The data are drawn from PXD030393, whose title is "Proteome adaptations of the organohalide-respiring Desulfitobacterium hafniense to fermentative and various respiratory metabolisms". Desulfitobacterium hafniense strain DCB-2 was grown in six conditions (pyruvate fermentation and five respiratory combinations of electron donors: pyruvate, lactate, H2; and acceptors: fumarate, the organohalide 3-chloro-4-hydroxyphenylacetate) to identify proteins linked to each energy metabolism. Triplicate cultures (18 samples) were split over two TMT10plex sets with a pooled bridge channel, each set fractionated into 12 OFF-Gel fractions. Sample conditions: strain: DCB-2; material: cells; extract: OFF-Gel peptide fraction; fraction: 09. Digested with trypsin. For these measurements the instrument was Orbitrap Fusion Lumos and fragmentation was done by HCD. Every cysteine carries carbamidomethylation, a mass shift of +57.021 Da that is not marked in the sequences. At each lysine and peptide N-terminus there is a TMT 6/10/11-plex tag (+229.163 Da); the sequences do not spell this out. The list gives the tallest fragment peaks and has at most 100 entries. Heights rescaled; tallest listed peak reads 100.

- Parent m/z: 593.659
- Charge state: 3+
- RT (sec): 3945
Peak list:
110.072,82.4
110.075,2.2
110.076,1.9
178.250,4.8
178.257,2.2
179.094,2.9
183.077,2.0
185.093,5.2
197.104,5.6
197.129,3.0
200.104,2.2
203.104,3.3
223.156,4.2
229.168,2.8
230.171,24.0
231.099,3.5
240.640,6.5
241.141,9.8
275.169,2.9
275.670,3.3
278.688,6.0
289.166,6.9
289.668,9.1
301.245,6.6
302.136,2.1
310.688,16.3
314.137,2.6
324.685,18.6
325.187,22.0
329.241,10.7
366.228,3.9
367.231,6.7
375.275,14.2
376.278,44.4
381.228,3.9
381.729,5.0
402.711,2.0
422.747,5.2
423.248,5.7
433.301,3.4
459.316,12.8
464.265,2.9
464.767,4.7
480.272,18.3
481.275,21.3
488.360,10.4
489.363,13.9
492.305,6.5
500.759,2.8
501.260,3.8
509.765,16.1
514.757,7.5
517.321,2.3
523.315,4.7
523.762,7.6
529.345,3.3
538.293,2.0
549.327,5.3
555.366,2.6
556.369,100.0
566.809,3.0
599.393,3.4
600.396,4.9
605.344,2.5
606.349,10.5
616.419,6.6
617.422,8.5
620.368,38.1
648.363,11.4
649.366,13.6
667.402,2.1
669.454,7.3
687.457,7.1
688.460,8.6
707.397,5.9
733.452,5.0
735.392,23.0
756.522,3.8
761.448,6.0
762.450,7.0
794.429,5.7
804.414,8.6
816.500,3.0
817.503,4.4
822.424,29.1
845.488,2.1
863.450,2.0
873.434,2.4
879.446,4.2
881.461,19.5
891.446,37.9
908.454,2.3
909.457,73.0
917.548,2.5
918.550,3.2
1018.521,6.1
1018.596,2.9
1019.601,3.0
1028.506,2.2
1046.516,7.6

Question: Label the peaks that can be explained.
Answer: y1 376.278, y2 523.315, y3 620.368, y3(2+) 310.688, y4 733.452, y4(2+) 367.231, b1 329.241, b2 492.305, b3 549.327, b4 606.349, b5 735.392, b6 822.424, b7 909.457, b8 1046.516, b8(2+) 523.762, y2-CH4SO 459.316, y3-CH4SO 556.369, y3-CH4SO(2+) 278.688, y4-CH4SO 669.454, b6-H2O 804.414, b7-H2O 891.446, b8-H2O 1028.506, b8-H2O(2+) 514.757, a1 301.245, a5 707.397, a6 794.429, a7 881.461, a8 1018.521, immonium H 110.072, cleaved tag 230.171

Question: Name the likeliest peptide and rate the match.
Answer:
* VYGGQ(+0.98)SSHIPM(+15.99)K (confident)